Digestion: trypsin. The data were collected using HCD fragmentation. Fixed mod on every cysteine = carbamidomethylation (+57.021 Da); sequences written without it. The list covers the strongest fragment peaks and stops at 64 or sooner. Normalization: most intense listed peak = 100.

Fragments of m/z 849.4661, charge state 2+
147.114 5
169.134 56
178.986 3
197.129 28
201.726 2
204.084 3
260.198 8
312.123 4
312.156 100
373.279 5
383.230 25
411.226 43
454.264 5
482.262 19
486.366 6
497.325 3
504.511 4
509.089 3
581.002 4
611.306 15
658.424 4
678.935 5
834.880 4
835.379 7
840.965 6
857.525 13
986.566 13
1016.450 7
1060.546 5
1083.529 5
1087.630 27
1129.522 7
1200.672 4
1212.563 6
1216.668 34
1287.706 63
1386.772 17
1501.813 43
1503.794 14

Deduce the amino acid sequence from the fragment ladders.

Precursor (2+) at m/z 849.4661: neutral mass 1696.918 Da.

For the y series, read from the C-terminus and start from water plus a proton (19.018):
y1 147.114: +128.096 = K
y2 260.198: +113.084 = L/I
y3 373.279: +113.081 = L/I
y4 486.366: +113.087 = L/I
y 857.525: +371.159 = a gap, left open
y 986.566: +129.041 = E
y 1087.630: +101.064 = T
y 1216.668: +129.038 = E
y 1287.706: +71.038 = A
y 1386.772: +99.066 = V
y 1501.813: +115.041 = D
Difference between MH+ and the last y ion: 196.11 = perhaps P + V (order unknown)

Reading the b ions from the N-terminus, with a proton (1.007) as the start:
b2 197.129: +196.122 = perhaps P + V (order unknown)
b3 312.156: +115.027 = D
b4 411.226: +99.070 = V
b5 482.262: +71.036 = A
b6 611.306: +129.044 = E
b 1083.529: +472.223 = a gap, left open
b 1212.563: +129.034 = E

From b 1083.529, y 857.525 and the neutral mass: 242.12 = perhaps E + L/I, or K + N (order unknown)

From these steps alone: [196.122 Da]DVAETE[242.12 Da]ELLLK. L stands for leucine or isoleucine, which have the same mass.

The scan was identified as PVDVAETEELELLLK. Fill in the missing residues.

The gap of 196.122 is PV, calculated 196.121.
The gap of 242.12 is EL, calculated 242.127.
Peptide mass: 1696.913 Da (calculated).

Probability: 99%
Peak assignments: 147.114 y1, 169.134 a2, 197.129 b2, 260.198 y2, 312.156 b3, 373.279 y3, 383.230 a4, 411.226 b4, 454.264 a5, 482.262 b5, 486.366 y4, 611.306 b6, 840.965 parent-NH3²⁺, 857.525 y7, 986.566 y8, 1083.529 b10, 1087.630 y9, 1212.563 b11, 1216.668 y10, 1287.706 y11, 1386.772 y12, 1501.813 y13